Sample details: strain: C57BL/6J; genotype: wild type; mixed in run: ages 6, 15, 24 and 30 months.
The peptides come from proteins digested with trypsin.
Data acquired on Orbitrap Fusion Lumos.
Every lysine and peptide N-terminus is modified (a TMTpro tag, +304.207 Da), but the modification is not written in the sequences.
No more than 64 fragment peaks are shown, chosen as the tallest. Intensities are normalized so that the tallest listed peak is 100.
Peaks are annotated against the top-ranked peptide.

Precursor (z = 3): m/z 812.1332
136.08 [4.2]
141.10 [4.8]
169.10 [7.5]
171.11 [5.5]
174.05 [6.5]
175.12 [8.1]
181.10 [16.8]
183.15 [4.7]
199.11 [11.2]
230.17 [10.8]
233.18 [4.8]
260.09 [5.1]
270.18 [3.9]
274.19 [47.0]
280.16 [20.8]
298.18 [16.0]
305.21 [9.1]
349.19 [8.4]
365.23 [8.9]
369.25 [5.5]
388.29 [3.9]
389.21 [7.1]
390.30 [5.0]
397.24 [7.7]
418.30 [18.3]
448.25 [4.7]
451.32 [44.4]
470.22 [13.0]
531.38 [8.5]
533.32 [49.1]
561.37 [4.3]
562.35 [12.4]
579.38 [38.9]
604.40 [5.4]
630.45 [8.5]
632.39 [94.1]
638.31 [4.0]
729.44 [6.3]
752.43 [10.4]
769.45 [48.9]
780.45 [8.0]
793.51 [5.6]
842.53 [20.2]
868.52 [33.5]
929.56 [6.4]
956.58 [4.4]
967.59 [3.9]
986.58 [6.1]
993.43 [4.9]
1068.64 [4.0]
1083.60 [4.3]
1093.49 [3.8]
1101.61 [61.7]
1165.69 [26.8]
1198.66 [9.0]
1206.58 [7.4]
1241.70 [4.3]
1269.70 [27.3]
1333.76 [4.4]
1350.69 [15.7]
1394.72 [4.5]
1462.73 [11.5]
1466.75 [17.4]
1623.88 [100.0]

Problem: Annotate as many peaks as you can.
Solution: int. PA-CO at 141.10 | int. PA at 169.10 | int. PT-CO at 171.11 | int. PT-H2O at 181.10 | int. PT at 199.11 | int. SGD at 260.09 | int. PIS-H2O at 280.16 | int. PIS at 298.18 | intact tag at 305.21 | a(1) at 390.30 | int. VPIS at 397.24 | b(1) at 418.30 | y(1) at 451.32 | int. PISGD at 470.22 | b(2) at 533.32 | y(2)-H2O at 561.37 | y(2)-NH3 at 562.35 | y(2) at 579.38 | a(3) at 604.40 | b(3) at 632.39 | b(4) at 729.44 | y(3)-NH3 at 752.43 | y(3) at 769.45 | b(5) at 842.53 | y(4) at 868.52 | b(6) at 929.56 | y(5) at 967.59 | b(7) at 986.58 | y(6) at 1068.64 | b(8)-H2O at 1083.60 | b(8) at 1101.61 | y(7) at 1165.69 | b(9) at 1198.66 | a(10) at 1241.70 | b(10) at 1269.70

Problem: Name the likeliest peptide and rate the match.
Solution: LDVPISGDPAPTVVW(kyn)QK (very likely, 90%)

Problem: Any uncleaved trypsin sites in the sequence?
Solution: The peptide contains none.

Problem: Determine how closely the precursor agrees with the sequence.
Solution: The theoretical value, m/z 812.1328, yields a relative error of +0.5 ppm.

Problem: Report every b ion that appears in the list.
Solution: b1, b2, b3, b4, b5, b6, b7, b8, b9 and b10.